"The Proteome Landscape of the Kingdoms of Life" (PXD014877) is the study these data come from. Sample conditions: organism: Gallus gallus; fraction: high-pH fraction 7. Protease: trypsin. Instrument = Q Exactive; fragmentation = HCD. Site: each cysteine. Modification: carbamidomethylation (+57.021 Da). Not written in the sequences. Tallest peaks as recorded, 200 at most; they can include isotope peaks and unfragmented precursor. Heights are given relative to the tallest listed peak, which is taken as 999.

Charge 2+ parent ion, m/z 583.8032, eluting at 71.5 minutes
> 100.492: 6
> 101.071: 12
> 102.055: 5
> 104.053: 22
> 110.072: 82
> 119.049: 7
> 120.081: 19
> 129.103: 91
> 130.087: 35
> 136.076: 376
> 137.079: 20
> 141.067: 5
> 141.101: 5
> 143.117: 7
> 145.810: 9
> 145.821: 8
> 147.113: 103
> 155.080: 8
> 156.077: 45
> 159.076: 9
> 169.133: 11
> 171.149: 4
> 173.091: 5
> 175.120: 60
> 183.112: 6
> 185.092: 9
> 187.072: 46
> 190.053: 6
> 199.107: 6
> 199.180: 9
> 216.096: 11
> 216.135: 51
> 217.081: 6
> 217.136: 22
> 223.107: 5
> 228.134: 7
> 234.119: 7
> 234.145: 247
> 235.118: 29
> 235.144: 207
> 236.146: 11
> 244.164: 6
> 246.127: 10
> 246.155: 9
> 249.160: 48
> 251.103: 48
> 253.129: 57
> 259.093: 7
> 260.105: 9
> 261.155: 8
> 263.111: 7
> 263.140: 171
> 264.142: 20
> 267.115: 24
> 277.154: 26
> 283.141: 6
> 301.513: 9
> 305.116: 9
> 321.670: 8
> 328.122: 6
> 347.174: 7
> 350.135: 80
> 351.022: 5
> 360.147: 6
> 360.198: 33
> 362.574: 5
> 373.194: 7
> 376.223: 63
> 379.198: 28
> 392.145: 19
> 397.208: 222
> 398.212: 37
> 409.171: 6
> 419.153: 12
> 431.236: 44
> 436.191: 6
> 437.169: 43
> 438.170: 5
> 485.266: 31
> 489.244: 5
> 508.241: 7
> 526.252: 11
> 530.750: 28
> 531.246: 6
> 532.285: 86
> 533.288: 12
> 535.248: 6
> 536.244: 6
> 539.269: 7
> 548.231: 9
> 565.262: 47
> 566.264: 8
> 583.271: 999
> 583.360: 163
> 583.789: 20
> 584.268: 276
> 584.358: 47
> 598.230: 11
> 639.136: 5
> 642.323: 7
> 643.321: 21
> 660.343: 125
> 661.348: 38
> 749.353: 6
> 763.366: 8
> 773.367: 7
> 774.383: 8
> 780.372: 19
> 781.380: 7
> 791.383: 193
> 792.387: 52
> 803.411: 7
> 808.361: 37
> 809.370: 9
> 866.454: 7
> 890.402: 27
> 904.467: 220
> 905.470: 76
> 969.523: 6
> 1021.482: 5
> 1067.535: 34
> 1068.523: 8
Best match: VYLMQTAGQR
Posterior probability: 99%
PTMs: none
Calculated mass: 1165.5914 Da
Bonds covered: 8 of 9
Protein's organism: Gallus gallus
Measured neutral mass: 1165.592 Da
Order taken from the database: G8-Q9
Annotated peaks: y1 at 175.120, y3 at 360.198, y4 at 431.236, y5 at 532.285, y6 at 660.343, y7 at 791.383, y8 at 904.467, y9 at 1067.535, b2 at 263.140, b3 at 376.223, y6-NH3 at 643.321, y6-H2O^2 at 321.670, y7-H2O at 773.367, a2 at 235.144, int(TA-H2O) at 155.080, int(TA) at 173.091, int(YL-CO) at 249.160, int(MQ) at 260.105, int(YL) at 277.154, Q immonium at 101.071, M immonium at 104.053, Y immonium at 136.076, Y immonium iso1 at 137.079, a2 iso1 at 236.146, b2 iso1 at 264.142, y5 iso1 at 533.288, y6 iso1 at 661.348, y7 iso1 at 792.387, y8 iso1 at 905.470